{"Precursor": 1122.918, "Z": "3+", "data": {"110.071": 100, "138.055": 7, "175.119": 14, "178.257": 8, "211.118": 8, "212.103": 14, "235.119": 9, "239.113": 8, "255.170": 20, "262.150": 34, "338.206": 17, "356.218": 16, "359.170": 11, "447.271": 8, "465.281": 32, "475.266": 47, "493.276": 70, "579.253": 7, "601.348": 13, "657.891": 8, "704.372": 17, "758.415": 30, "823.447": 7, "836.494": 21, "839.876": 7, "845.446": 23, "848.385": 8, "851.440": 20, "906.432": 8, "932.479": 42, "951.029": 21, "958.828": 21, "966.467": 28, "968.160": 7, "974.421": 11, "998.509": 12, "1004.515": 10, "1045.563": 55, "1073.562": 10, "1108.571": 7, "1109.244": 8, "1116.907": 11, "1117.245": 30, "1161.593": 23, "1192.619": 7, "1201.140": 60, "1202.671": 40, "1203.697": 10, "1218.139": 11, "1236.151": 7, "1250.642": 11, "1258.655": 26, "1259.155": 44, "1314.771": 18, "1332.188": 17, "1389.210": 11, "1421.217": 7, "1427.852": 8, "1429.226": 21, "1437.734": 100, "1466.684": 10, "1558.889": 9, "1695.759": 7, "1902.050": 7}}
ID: IITHPNFNGNTLDNDIMLIK[+57.0215]LSSPATLNSR
How sure: 0.25
Also possible: IITHPNFNGNTLDNDIM[+57.0215]LIKLSSPATLNSR (0.10); none of these (0.65)
Positional isomers that this scan does not fully resolve.
Annotation under the best match: 110.071 (H immonium), 175.119 (y1), 211.118 (int(TH-CO)), 212.103 (int(PN)), 235.119 (int(HP)), 239.113 (int(TH)), 262.150 (y2), 359.170 (y3-NH3), 447.271 (b4-H2O), 465.281 (b4), 758.415 (y7), 823.447 (b7), 845.446 (y8), 932.479 (y9), 1045.563 (y10), 1116.907 (prec-H2O^3), 1117.245 (prec-NH3^3), 1161.593 (b20^2), 1218.139 (b21^2), 1389.210 (b25^2)

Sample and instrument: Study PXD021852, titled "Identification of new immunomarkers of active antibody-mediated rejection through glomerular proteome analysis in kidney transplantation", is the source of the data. The sample material stems from Homo sapiens. The peptides come from proteins digested with trypsin. Source instrument: Orbitrap Fusion Lumos.